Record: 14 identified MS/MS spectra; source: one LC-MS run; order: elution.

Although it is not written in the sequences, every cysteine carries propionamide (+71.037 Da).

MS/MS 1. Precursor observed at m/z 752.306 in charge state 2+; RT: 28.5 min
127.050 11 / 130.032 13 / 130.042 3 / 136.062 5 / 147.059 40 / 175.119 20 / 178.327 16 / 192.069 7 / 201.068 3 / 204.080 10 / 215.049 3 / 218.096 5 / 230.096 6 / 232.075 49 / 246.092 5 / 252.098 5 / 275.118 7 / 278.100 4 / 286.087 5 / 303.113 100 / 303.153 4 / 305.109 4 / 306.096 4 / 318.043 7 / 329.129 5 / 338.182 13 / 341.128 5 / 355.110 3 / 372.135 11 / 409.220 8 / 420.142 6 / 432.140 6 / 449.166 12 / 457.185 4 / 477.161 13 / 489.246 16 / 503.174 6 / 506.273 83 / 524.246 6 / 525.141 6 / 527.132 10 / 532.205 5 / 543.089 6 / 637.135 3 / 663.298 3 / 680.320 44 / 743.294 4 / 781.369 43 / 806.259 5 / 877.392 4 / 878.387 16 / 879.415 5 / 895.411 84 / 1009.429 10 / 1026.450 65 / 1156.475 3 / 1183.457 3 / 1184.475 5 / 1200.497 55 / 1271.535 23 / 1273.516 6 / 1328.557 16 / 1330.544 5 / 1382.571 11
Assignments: 147.059 -> a1, 175.119 -> y1, 204.080 -> a2, 218.096 -> internal-AC-CO, 232.075 -> b2, 246.092 -> internal-AC, 275.118 -> a3, 278.100 -> internal-CM-CO, 303.113 -> b3, 306.096 -> internal-CM, 338.182 -> y2, 409.220 -> y3, 449.166 -> a4, 477.161 -> b4, 489.246 -> y4-NH3, 506.273 -> y4, 663.298 -> y5-NH3, 680.320 -> y5, 743.294 -> p-NH3(2+), 781.369 -> y6, 806.259 -> b7-NH3, 878.387 -> y7-NH3, 895.411 -> y7, 1009.429 -> y8-NH3, 1026.450 -> y8, 1200.497 -> y9, 1271.535 -> y10, 1328.557 -> y11
Proposed sequence: CGACMNTCPAYR via the M+1 peak
Est. probability: 0.99
Could also be: -
Monoisotopic mass: 1501.5934 Da

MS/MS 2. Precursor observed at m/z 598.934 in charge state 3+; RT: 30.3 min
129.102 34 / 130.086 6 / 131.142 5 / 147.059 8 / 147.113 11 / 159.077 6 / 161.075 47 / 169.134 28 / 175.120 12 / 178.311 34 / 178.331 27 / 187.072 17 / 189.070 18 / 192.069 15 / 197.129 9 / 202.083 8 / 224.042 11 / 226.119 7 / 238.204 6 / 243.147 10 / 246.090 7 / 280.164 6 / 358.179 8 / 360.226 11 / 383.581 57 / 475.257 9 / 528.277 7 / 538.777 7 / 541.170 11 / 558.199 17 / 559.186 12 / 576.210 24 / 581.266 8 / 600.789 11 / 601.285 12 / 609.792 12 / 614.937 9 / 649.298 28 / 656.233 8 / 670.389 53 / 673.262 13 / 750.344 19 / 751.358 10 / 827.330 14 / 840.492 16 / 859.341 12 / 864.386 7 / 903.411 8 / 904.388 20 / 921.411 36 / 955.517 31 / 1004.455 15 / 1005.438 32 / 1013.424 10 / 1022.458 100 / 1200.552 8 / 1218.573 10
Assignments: 129.102 -> y1-H2O, 130.086 -> y1-NH3, 147.113 -> y1, 159.077 -> internal-TG, 161.075 -> a2, 169.134 -> internal-PV-CO, 187.072 -> internal-GE, 189.070 -> b2, 197.129 -> internal-PV, 202.083 -> internal-SN, 246.090 -> b3, 360.226 -> y3, 475.257 -> y4, 558.199 -> b6-H2O, 559.186 -> b6-NH3, 576.210 -> b6, 600.789 -> y11-H2O(2+), 601.285 -> y11-NH3(2+), 609.792 -> y11(2+), 649.298 -> y5, 656.233 -> b7-NH3, 673.262 -> b7, 750.344 -> y6, 864.386 -> y7, 903.411 -> y8-H2O, 904.388 -> y8-NH3, 921.411 -> y8, 1004.455 -> y9-H2O, 1005.438 -> y9-NH3, 1022.458 -> y9, 1200.552 -> y11-H2O, 1218.573 -> y11
Proposed sequence: GMGESNPVTGNTCDNVK via the M+1 peak
Est. probability: 0.99
Could also be: -
Monoisotopic mass: 1792.7720 Da

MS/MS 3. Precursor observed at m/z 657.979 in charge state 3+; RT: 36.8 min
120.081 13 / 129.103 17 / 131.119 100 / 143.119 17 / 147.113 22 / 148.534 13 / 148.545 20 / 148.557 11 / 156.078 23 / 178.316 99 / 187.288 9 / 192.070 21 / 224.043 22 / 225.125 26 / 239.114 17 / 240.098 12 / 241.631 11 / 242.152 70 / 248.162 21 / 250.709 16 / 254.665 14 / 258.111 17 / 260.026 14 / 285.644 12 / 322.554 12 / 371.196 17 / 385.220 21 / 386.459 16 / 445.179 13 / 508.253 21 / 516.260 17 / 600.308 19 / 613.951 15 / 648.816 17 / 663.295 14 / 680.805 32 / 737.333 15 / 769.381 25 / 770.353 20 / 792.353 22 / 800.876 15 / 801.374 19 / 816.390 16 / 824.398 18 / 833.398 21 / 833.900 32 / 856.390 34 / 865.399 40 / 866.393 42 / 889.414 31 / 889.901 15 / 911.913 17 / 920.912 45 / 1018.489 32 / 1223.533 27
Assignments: 129.103 -> y1-H2O, 147.113 -> y1, 225.125 -> b2-NH3, 240.098 -> internal-EAG-H2O, 242.152 -> b2, 248.162 -> y2, 258.111 -> internal-EAG, 371.196 -> b3, 385.220 -> y3, 516.260 -> y4, 663.295 -> y5, 680.805 -> y11(2+), 737.333 -> y12(2+), 792.353 -> y14-H2O(2+), 801.374 -> y14(2+), 816.390 -> y7-NH3, 833.398 -> y7, 920.912 -> y16-H2O(2+), 1223.533 -> y10
Proposed sequence: LQEAGIHTCN(+0.98)GLM(+15.99)MHTK
Est. probability: 0.85
Could also be: LQEAGIHTCN(+0.98)GLMM(+15.99)HTK (prob. 0.10)
Positional isomers that this scan does not fully resolve.
Monoisotopic mass: 1970.9012 Da

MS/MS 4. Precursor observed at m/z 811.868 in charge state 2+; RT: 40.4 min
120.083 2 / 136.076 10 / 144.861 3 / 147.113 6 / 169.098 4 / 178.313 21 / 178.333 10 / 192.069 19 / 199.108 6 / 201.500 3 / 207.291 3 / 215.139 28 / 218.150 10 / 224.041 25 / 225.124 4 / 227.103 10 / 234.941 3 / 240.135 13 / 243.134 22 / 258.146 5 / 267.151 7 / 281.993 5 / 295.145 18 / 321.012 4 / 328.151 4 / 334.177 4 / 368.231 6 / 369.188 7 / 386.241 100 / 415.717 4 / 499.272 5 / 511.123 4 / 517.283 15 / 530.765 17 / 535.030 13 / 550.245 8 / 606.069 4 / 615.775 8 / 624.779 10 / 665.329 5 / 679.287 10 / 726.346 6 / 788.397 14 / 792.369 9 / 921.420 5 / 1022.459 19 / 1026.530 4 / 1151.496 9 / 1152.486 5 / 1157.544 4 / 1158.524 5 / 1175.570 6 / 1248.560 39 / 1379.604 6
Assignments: 215.139 -> a2, 225.124 -> b2-H2O, 243.134 -> b2, 328.151 -> internal-PET, 550.245 -> y4, 615.775 -> y10-H2O(2+), 624.779 -> y10(2+), 679.287 -> y5, 792.369 -> y6, 921.420 -> y7, 1022.459 -> y8, 1151.496 -> y9, 1248.560 -> y10, 1379.604 -> y11
Proposed sequence: EIMPETEIENCSR via the M+1 peak
Est. probability: 0.99
Could also be: -
Monoisotopic mass: 1620.7124 Da

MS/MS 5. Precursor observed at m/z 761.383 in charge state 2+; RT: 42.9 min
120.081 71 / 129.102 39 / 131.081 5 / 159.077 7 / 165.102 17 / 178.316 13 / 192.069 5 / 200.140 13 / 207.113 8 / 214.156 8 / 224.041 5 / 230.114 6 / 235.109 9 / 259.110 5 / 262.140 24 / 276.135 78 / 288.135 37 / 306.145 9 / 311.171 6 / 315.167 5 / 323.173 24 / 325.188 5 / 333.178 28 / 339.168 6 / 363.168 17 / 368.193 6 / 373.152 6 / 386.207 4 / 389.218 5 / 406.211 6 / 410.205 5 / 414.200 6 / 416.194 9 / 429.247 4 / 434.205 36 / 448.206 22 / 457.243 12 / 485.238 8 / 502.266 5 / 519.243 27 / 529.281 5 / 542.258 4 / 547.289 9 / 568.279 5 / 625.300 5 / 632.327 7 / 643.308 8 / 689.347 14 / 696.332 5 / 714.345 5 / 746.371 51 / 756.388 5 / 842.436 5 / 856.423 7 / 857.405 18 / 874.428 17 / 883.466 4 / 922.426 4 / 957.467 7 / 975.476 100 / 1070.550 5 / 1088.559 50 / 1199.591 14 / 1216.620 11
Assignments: 120.081 -> F immonium, 131.081 -> a2, 159.077 -> b2, 200.140 -> internal-AK, 207.113 -> internal-SF-CO, 230.114 -> internal-TQ, 235.109 -> internal-SF, 262.140 -> y2, 276.135 -> internal-FQ, 288.135 -> b3-H2O, 306.145 -> b3, 315.167 -> y3-H2O, 333.178 -> y3, 363.168 -> internal-SFQ, 386.207 -> internal-ADAK, 389.218 -> internal-FQI, 406.211 -> a4, 416.194 -> b4-H2O, 434.205 -> b4, 448.206 -> y4, 519.243 -> y5, 529.281 -> b5-H2O, 547.289 -> b5, 632.327 -> y6, 689.347 -> y7, 746.371 -> y8, 856.423 -> y9-H2O, 857.405 -> y9-NH3, 874.428 -> y9, 957.467 -> y10-H2O, 975.476 -> y10, 1070.550 -> y11-H2O, 1088.559 -> y11, 1199.591 -> y12-NH3, 1216.620 -> y12
Proposed sequence: ASFQITQGGIADAKD
Est. probability: 0.99
Could also be: -
Monoisotopic mass: 1520.7471 Da; Specificity: one end was not made by the enzyme

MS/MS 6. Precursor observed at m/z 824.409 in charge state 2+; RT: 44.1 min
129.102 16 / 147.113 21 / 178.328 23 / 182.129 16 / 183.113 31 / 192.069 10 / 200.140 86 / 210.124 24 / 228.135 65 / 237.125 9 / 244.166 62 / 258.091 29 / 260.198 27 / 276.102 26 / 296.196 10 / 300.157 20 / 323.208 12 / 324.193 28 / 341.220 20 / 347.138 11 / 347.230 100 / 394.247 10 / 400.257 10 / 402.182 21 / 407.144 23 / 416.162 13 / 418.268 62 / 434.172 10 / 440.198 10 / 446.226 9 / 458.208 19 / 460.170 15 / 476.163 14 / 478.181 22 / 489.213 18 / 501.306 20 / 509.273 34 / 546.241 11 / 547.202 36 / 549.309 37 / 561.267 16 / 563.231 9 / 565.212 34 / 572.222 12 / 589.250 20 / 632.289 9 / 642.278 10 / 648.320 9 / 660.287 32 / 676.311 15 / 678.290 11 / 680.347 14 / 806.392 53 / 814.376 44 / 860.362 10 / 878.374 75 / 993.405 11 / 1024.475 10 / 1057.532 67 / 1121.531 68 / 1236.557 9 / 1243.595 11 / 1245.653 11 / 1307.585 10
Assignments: 129.102 -> y1-H2O, 147.113 -> y1, 200.140 -> a2, 210.124 -> b2-H2O, 228.135 -> b2, 244.166 -> y2, 300.157 -> internal-IAD, 323.208 -> b3-H2O, 324.193 -> b3-NH3, 341.220 -> b3, 394.247 -> b4-H2O, 416.162 -> internal-PGGGM(+15.99), 446.226 -> y4, 509.273 -> b5-H2O, 561.267 -> y11(2+), 563.231 -> internal-PGGGM(+15.99)F, 1024.475 -> y10, 1057.532 -> y11-CH4SO, 1121.531 -> y11, 1236.557 -> y12, 1243.595 -> y13-CH4SO, 1307.585 -> y13
Proposed sequence: QVIADPGGGM(+15.99)FISDPK
Est. probability: 0.99
Could also be: -
Monoisotopic mass: 1646.7974 Da; Specificity: one end was not made by the enzyme

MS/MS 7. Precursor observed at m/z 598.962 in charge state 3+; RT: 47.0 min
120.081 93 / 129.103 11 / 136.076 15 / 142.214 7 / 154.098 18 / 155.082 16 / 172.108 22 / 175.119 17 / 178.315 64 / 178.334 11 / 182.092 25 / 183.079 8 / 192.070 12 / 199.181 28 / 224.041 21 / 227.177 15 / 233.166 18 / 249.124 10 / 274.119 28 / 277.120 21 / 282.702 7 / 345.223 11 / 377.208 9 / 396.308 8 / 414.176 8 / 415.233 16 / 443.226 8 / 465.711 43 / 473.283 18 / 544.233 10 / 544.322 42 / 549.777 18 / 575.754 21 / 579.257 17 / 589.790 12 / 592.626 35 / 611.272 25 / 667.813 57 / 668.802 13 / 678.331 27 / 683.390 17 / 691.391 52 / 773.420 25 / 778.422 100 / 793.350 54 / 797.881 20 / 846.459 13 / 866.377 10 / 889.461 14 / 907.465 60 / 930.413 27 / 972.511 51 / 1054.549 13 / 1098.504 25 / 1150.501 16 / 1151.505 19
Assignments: 120.081 -> F immonium, 136.076 -> Y immonium, 172.108 -> a2, 175.119 -> y1, 182.092 -> b2-H2O, 183.079 -> b2-NH3, 199.181 -> internal-IL-CO, 227.177 -> internal-IL, 443.226 -> b4-NH3, 465.711 -> y7(2+), 549.777 -> b10-H2O(2+), 575.754 -> y9(2+), 579.257 -> y4, 592.626 -> p-H2O(3+), 611.272 -> y10(2+), 667.813 -> y11(2+), 678.331 -> y5, 683.390 -> b7-H2O, 793.350 -> y6, 797.881 -> y13(2+), 846.459 -> b8-H2O, 930.413 -> y7, 1150.501 -> y9, 1151.505 -> y9+i
Proposed sequence: QAFILAGYHDVETCR via the M+1 peak
Est. probability: 0.99
Could also be: -
Monoisotopic mass: 1792.8567 Da

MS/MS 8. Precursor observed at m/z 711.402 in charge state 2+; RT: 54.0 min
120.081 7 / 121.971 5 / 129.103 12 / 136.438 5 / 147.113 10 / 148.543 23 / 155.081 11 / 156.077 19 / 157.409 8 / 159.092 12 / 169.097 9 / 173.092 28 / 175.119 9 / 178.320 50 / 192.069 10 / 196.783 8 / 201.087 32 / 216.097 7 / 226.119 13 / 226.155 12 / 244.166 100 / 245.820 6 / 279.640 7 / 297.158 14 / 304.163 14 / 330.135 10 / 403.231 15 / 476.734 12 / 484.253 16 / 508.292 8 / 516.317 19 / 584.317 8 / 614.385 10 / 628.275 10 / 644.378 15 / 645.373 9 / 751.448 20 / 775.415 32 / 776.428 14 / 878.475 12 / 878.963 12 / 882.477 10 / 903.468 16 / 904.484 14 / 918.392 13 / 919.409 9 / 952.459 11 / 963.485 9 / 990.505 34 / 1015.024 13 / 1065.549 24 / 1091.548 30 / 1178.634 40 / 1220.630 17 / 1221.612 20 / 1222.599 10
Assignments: 120.081 -> F immonium, 129.103 -> y1-H2O, 147.113 -> y1, 169.097 -> b2, 226.119 -> b3, 226.155 -> y2-H2O, 244.166 -> y2, 297.158 -> b4, 476.734 -> b10(2+), 614.385 -> y6, 751.448 -> y7, 952.459 -> b10, 1065.549 -> b11, 1178.634 -> b12
Proposed sequence: PAGAFNLHGSLLPK
Est. probability: 0.99
Could also be: -
Monoisotopic mass: 1420.7827 Da; Specificity: one end was not made by the enzyme

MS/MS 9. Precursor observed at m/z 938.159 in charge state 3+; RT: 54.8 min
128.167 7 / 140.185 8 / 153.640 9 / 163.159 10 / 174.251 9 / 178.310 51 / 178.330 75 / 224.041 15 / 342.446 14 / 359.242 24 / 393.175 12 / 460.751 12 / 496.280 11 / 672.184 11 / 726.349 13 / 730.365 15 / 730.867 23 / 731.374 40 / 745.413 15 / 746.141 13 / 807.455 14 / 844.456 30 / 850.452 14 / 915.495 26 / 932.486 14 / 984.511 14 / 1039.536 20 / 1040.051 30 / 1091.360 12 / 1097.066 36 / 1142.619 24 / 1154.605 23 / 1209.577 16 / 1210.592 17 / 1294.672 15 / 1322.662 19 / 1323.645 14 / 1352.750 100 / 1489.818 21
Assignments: 359.242 -> y3, 393.175 -> b4, 730.365 -> b14(2+), 730.867 -> b14(2+)+i, 731.374 -> y7, 745.413 -> y14(2+), 844.456 -> y8, 915.495 -> y9, 984.511 -> b19(2+), 1097.066 -> y21(2+), 1142.619 -> y11, 1209.577 -> b12, 1322.662 -> b13, 1352.750 -> y13, 1489.818 -> y14
Proposed sequence: YTGALLDHSGGHIHPLNLAIGEADAIR via the M+1 peak
Est. probability: 0.90
Could also be: -
Monoisotopic mass: 2810.4464 Da

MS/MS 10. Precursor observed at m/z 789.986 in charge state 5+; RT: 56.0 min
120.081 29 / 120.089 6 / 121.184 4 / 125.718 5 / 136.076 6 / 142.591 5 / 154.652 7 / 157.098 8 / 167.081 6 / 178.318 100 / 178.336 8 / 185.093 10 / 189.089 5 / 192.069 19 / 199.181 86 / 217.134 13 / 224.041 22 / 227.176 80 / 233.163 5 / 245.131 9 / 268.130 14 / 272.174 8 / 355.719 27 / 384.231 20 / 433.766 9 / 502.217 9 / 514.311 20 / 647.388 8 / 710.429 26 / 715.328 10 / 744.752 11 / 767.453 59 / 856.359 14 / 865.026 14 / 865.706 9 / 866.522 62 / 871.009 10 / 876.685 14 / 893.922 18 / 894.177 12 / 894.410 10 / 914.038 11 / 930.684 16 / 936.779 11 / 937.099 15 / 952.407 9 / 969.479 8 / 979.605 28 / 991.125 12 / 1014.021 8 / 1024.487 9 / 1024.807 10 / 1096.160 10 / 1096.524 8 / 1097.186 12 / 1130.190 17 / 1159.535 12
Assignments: 120.081 -> F immonium, 136.076 -> Y immonium, 157.098 -> internal-VG, 167.081 -> internal-PS-H2O, 185.093 -> internal-PS, 199.181 -> a2, 217.134 -> internal-FP-CO, 227.176 -> b2, 245.131 -> internal-FP, 272.174 -> y2, 355.719 -> y6(2+), 384.231 -> y7(2+), 433.766 -> y8(2+), 502.217 -> internal-PSTSE, 514.311 -> y4, 647.388 -> y12(2+), 710.429 -> y6, 767.453 -> y7, 866.522 -> y8, 936.779 -> y24(3+), 979.605 -> y9, 991.125 -> y25(3+)
Proposed sequence: IIFPSTSEVYGM(+15.99)CSDKYFDEDHSNLIVGPVNKPR via the M+1 peak
Est. probability: 0.85
Could also be: another sequence or form (prob. 0.15)
Monoisotopic mass: 3943.8761 Da

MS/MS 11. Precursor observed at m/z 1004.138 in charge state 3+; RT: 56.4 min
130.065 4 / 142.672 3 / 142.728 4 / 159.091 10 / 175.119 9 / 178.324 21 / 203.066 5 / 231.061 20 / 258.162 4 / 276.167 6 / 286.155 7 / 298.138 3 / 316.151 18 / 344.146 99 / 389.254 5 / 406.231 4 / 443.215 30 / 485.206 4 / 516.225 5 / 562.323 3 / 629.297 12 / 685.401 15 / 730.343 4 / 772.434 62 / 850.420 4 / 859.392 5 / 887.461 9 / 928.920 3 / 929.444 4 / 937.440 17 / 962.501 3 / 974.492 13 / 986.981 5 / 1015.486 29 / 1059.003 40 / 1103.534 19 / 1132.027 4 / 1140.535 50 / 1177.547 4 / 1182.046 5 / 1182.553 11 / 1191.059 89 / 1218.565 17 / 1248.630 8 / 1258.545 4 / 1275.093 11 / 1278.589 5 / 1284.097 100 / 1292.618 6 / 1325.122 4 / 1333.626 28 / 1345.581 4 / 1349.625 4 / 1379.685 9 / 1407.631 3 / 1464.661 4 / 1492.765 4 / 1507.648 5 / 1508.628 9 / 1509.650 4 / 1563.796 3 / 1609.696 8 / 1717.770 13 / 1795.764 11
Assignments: 159.091 -> W immonium, 175.119 -> y1, 203.066 -> a2, 231.061 -> b2, 258.162 -> internal-VW-CO, 276.167 -> y2, 286.155 -> internal-VW, 316.151 -> a3, 344.146 -> b3, 389.254 -> y3, 443.215 -> b4, 629.297 -> b5, 685.401 -> y6, 730.343 -> b6, 772.434 -> y7, 859.392 -> y15(2+), 887.461 -> y8, 928.920 -> y16-NH3(2+), 937.440 -> y16(2+), 974.492 -> y9, 986.981 -> y17(2+), 1015.486 -> y18(2+), 1059.003 -> y19(2+), 1103.534 -> y10, 1132.027 -> y20-NH3(2+), 1140.535 -> y20(2+), 1182.046 -> y21-H2O(2+), 1182.553 -> y21-NH3(2+), 1191.059 -> y21(2+), 1218.565 -> y11, 1275.093 -> y22-H2O(2+), 1284.097 -> y22(2+), 1325.122 -> y23-NH3(2+), 1333.626 -> y23(2+), 1507.648 -> y13, 1717.770 -> y15
Proposed sequence: DDIVWTYSGVRPLCDDESDSPQAITR via the M+1 peak
Est. probability: 0.99
Could also be: -
Monoisotopic mass: 3008.3822 Da

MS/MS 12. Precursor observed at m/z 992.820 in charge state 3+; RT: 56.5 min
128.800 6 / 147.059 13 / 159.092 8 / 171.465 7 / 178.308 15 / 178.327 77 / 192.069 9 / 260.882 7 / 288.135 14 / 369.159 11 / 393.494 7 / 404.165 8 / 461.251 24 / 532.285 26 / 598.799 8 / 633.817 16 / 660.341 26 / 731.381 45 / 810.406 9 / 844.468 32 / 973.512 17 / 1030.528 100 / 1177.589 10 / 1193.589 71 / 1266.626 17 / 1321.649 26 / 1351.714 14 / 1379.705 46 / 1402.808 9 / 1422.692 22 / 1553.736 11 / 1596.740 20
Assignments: 159.092 -> W immonium, 288.135 -> a2, 369.159 -> b3-H2O, 461.251 -> y4, 532.285 -> y5, 633.817 -> b11(2+), 660.341 -> y6, 731.381 -> y7, 844.468 -> y8, 973.512 -> y9, 1030.528 -> y10, 1177.589 -> b10-H2O, 1193.589 -> y11, 1266.626 -> b11, 1321.649 -> y12, 1351.714 -> a12, 1379.705 -> b12, 1422.692 -> y13, 1553.736 -> b13, 1596.740 -> y14
Proposed sequence: EWAANRPELQALCTQYGELAQAGTQR via the M+1 peak
Est. probability: 0.90
Could also be: -
Monoisotopic mass: 2974.4356 Da

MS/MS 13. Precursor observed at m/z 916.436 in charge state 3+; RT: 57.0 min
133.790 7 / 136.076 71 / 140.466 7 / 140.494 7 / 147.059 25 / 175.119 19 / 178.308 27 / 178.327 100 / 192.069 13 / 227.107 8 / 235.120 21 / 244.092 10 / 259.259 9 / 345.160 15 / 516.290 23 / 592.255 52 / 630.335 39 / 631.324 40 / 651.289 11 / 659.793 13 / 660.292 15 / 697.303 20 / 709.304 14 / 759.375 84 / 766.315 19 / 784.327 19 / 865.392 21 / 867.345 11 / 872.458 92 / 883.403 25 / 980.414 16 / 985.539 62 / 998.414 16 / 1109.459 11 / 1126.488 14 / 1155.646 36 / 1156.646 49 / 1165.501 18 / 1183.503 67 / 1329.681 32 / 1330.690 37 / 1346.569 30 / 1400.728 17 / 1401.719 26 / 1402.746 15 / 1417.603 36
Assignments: 136.076 -> Y immonium, 175.119 -> y1, 235.120 -> b2, 244.092 -> internal-DQ, 345.160 -> internal-CGL, 516.290 -> y5, 592.255 -> b11(2+), 630.335 -> y6, 697.303 -> b6, 709.304 -> b13(2+), 759.375 -> y7, 766.315 -> b7-H2O, 784.327 -> b7, 865.392 -> b8-H2O, 872.458 -> y8, 883.403 -> b8, 980.414 -> b9-H2O, 985.539 -> y9, 998.414 -> b9, 1109.459 -> b10-NH3, 1126.488 -> b10, 1155.646 -> y11, 1156.646 -> y11+i, 1165.501 -> b11-H2O, 1183.503 -> b11, 1329.681 -> y12, 1330.690 -> y12+i, 1346.569 -> b12, 1400.728 -> y13, 1401.719 -> y13+i, 1417.603 -> b13
Proposed sequence: HPEGEFSVDQGYACGLLLENGGNLR via the M+1 peak
Est. probability: 0.99
Could also be: -
Monoisotopic mass: 2745.2817 Da

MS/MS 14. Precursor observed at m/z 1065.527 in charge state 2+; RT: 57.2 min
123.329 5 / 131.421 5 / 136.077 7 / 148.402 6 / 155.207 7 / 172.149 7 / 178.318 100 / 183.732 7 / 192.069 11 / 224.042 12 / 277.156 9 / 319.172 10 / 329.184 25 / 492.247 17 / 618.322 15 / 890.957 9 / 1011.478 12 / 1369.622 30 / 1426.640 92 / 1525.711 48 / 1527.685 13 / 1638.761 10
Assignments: 136.077 -> Y immonium, 277.156 -> internal-YL, 319.172 -> y3, 329.184 -> b3, 492.247 -> b4, 618.322 -> y6, 1011.478 -> y9, 1369.622 -> y13, 1426.640 -> y14, 1525.711 -> y15
Proposed sequence: SLQYLVGGSVDYTEGLEGSR
Est. probability: 0.90
Could also be: -
Monoisotopic mass: 2129.0277 Da; Specificity: one end was not made by the enzyme

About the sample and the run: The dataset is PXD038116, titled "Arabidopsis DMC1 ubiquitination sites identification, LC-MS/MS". The study asks how the meiotic recombinase DMC1 of Arabidopsis is ubiquitinated and degraded. Recombinant DMC1 expressed in and purified from E. coli was ubiquitinated in vitro and analysed by LC-MS/MS to map ubiquitinated lysines. In vitro ubiquitinated recombinant DMC1 reduced with DTT, alkylated with acrylamide, FASP trypsin digestion; nanoLC (EASY-nLC 1200, C18) on Orbitrap Fusion Lumos, data-dependent HCD MS/MS. Recorded for this sample: organism: Arabidopsis thaliana; material: recombinant DMC1 protein purified from Escherichia coli; treatment: in vitro ubiquitination assay. Proteins were digested with trypsin. The peptides were measured on Orbitrap Fusion Lumos.